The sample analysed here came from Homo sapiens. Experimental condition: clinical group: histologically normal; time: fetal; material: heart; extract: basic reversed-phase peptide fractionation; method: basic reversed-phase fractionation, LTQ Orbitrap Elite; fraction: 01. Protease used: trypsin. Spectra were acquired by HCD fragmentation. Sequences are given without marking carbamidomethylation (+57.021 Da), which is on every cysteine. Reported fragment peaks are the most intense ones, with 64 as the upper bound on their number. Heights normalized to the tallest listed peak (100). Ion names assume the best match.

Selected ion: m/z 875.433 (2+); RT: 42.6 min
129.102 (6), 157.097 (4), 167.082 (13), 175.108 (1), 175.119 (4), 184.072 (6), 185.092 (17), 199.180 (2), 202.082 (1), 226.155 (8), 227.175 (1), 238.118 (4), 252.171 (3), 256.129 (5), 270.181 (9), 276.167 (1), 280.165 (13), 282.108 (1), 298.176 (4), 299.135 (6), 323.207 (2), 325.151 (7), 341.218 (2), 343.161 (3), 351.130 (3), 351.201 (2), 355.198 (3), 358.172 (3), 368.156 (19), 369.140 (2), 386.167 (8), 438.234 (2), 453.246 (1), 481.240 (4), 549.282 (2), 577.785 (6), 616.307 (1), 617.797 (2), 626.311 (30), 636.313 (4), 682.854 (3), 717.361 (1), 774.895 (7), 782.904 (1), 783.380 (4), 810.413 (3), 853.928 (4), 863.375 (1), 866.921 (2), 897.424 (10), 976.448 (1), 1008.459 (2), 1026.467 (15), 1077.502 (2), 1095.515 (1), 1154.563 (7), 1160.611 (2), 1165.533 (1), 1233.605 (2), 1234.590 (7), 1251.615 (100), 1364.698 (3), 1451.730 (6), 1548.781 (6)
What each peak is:
157.097 → internal-PS-CO
167.082 → internal-PS-H2O
175.119 → y1
184.072 → b2-H2O
185.092 → internal-PS
202.082 → b2
226.155 → internal-PK
238.118 → internal-APS-H2O
256.129 → internal-APS
276.167 → y2
280.165 → internal-PSI-H2O
298.176 → internal-PSI
299.135 → b3
355.198 → internal-PKE
358.172 → a4
368.156 → b4-H2O
386.167 → b4
481.240 → b5-H2O
549.282 → y4
577.785 → y9 2+
616.307 → internal-PKENF
617.797 → y10-NH3 2+
626.311 → y10 2+
636.313 → y5
682.854 → y11 2+
717.361 → y12-H2O 2+
774.895 → y13 2+
783.380 → y6
810.413 → y14 2+
866.921 → precursor-NH3 2+
897.424 → y7
1008.459 → y8-H2O
1026.467 → y8
1154.563 → y9
1233.605 → y10-H2O
1234.590 → y10-NH3
1251.615 → y10
1364.698 → y11
1451.730 → y12
1548.781 → y13
Call: (+43.01)-SAPSIPKENFSCLTR (0.99)
Mods: carbamylation on the N-terminus; Intensity explained: 85%; Species: Homo sapiens; Precursor neutral mass: 1748.851 Da